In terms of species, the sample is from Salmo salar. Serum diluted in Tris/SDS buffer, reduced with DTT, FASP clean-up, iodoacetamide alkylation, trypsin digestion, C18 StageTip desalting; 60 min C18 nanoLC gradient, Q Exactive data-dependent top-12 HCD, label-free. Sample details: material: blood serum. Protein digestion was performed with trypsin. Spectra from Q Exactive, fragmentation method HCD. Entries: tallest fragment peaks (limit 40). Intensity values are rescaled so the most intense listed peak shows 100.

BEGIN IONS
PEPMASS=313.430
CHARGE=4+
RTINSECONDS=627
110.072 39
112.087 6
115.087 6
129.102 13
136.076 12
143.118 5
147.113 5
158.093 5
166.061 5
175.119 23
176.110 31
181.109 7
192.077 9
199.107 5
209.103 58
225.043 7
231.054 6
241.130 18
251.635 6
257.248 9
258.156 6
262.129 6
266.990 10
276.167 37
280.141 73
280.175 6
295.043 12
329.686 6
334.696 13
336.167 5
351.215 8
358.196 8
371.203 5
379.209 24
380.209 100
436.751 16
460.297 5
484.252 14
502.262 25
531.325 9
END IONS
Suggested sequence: AHAVITRPETR
Reliability: confident, 99%
Close rivals: none
Theoretical neutral mass: 1249.6891 Da; Bonds covered: 8 of 10; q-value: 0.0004; Observed mass: 1249.691 Da; Termini: one end was not made by the enzyme
Peaks accounted for:
380.21,y6^2
280.14,b3
209.10,b2
110.07,immonium H
276.17,y2
502.26,y4
379.21,b4
175.12,y1
436.75,y7^2
484.25,y4-H2O
351.22,a4
181.11,a2
258.16,y2-H2O
262.13,b3-H2O
112.09,immonium R-NH3
251.64,y4^2
329.69,y5^2
158.09,y1-NH3
371.20,y6-H2O^2